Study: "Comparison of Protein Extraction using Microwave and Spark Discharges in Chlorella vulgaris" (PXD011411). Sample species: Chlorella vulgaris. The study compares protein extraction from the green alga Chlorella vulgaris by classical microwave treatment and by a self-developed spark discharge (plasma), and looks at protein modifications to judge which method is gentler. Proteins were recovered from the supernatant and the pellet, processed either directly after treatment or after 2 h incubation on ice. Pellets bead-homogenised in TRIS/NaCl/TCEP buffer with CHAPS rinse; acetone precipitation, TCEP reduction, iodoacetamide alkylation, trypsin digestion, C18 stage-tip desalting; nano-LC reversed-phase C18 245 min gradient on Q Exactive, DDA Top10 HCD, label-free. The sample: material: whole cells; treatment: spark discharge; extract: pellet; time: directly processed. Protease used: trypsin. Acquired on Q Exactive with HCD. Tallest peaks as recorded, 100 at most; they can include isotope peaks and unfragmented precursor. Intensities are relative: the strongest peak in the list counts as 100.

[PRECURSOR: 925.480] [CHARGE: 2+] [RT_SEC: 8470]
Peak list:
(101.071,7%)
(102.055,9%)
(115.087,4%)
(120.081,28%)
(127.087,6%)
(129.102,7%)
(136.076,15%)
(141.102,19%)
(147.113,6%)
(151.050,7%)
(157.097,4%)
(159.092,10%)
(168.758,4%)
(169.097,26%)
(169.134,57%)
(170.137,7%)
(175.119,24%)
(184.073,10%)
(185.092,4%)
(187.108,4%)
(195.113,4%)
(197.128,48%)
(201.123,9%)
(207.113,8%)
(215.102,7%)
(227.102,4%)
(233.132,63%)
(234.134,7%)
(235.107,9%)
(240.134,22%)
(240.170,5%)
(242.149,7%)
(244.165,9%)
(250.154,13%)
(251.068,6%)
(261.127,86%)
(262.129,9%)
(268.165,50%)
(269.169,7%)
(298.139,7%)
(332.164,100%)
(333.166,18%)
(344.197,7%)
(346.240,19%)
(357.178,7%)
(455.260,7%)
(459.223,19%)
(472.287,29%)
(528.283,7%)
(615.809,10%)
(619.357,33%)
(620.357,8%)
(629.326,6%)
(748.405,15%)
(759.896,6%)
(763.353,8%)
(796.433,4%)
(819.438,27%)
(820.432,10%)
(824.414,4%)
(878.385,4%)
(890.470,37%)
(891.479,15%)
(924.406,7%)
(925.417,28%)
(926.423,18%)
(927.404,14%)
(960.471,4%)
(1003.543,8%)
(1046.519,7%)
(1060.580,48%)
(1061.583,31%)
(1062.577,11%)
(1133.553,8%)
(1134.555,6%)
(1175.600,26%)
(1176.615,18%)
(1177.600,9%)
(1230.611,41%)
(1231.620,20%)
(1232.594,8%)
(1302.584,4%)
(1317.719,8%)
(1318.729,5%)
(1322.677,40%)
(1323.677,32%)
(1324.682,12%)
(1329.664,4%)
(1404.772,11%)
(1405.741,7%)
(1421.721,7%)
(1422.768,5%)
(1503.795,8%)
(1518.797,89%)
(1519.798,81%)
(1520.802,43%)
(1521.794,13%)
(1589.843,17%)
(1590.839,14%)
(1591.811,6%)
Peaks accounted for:
- y1, 175.119
- y4, 472.287
- y5, 619.357
- y6, 748.405
- y7, 819.438
- y8, 890.470
- y9, 1003.543
- y10, 1060.580
- y11, 1175.600
- y12, 1322.677
- y13, 1421.721
- y14, 1518.797
- y14^2, 759.896
- y15, 1589.843
- b2, 261.127
- b3, 332.164
- b5, 528.283
- b9, 960.471
- y4-17, 455.260
- b2-64, 197.128
- b3-64, 268.165
- a2, 233.132
- internal AP-28, 141.102
- internal PS-28, 157.097
- internal AP, 169.097
- internal PS, 185.092
- internal SI, 201.123
- internal GLA, 242.149
- internal PVF, 344.197
- internal DGLA, 357.178
- internal PVFD, 459.223
- internal PVFDGL, 629.326
- immonium E, 102.055
- immonium F, 120.081
- a2 isotope, 234.134
- b2 isotope, 262.129
- b3-64 isotope, 269.169
- b3 isotope, 333.166
- y5 isotope, 620.357
- y8 isotope, 891.479
- y10 isotope, 1061.583
- y12 isotope, 1323.677
- y12 2nd isotope, 1324.682
- y14 isotope, 1519.798
- y14 2nd isotope, 1520.802
- y14 3rd isotope, 1521.794
- y15 isotope, 1590.839
Call: M[Oxidation]IAPVFDGLAAEFPSIR - 99%
Chemical formula: C85H132N20O24S | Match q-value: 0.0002 | Protein match: Thioredoxin domain-containing protein (D9Q98_001082, A0A9D4U0T0) | Protein positions: 73-89 | Protein's organism: Chlorella vulgaris | Precursor neutral mass: 1848.945 Da | Residues the ladder does not order: M1-I2, P14-I16